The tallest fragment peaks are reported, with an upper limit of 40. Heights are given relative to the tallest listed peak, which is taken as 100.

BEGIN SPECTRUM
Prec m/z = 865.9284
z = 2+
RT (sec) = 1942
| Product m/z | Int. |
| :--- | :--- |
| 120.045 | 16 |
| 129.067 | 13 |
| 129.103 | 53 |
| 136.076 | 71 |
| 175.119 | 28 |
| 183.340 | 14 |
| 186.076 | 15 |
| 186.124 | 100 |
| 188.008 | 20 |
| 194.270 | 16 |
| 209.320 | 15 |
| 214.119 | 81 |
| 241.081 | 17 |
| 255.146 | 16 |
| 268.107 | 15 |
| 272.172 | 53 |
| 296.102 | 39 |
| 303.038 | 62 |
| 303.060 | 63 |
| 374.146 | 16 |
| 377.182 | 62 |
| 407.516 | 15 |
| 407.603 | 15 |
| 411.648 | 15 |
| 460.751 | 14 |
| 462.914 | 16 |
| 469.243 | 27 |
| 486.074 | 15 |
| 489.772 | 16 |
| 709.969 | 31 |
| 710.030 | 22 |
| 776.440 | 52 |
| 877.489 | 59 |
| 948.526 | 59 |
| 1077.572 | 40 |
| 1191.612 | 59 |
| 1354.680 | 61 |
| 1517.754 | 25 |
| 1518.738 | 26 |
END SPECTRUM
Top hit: NVYYNEATGGKYVPR - very strong
Mods: none
Elemental formula: C78H115N21O24
Calculated mass: 1729.8424 Da
Mass error: -0.1 ppm
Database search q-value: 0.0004
Protein match: Tubulin beta-4B chain (TUBB4B, P68371)
Species: Homo sapiens
Specificity: one end was not made by the enzyme
Order not fixed by the main ion series: N1-V2, G9-V13
Identified fragments: 175.12 [y1], 272.17 [y2], 776.44 [y7], 877.49 [y8], 948.53 [y9], 1077.57 [y10], 1191.61 [y11], 1354.68 [y12], 214.12 [b2], 377.18 [b3], 255.15 [y2-NH3], 186.12 [a2], 136.08 [Imm-Y]

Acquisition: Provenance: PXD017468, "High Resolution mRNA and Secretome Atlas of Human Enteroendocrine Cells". The material is from Homo sapiens. Sample conditions: material: organoid conditioned medium; treatment: forskolin; dose: 10 µM; time: 24 h secretion after 5 days differentiation; extract: 10 kDa filtrate, endogenous peptides. The digest was prepared with trypsin. Instrument and fragmentation method: Q Exactive HF, HCD.